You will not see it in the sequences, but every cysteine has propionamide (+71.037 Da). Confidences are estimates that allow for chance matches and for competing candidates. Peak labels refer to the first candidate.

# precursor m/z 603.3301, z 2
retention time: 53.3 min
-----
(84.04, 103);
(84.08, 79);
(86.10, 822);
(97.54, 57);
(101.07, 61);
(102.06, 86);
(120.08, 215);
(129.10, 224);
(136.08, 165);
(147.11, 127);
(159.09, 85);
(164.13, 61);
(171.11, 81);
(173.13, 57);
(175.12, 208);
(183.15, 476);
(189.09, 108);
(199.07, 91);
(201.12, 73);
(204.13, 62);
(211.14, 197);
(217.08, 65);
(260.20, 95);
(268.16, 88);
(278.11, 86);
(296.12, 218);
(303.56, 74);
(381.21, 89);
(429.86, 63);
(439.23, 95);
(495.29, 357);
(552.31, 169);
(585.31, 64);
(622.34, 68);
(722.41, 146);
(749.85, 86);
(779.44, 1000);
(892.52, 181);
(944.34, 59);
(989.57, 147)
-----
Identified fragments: 84.04 immonium E-H2O, 86.10 immonium L/I, 102.06 a1, 136.08 immonium Y, 171.11 internal IG, 175.12 y1, 183.15 internal PI-CO, 189.09 a2, 199.07 b2-H2O, 211.14 internal PI, 217.08 b2, 268.16 internal PIG, 296.12 b3-H2O, 381.21 y7-H2O++, 439.23 y3, 495.29 y9++, 552.31 y4, 722.41 y6, 779.44 y7, 892.52 y8, 989.57 y9
Best match: ESPIGGIITYR (very strong)
Mass error: +0.4 ppm
Matched intensity: 74%
Bonds covered: 7 of 10
Observed mass: 1204.646 Da

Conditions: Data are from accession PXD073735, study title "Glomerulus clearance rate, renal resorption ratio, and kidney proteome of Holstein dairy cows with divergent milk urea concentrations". The sample under study is from Bos taurus. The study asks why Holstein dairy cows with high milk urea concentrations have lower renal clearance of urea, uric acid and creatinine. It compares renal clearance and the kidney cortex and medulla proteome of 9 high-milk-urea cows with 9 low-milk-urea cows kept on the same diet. Recorded for this sample: strain: German Holstein; material: kidney cortex and medulla; medium: total mixed ration, 15% crude protein. Enzyme: trypsin. The experiment used Q Exactive HF as its mass spectrometer.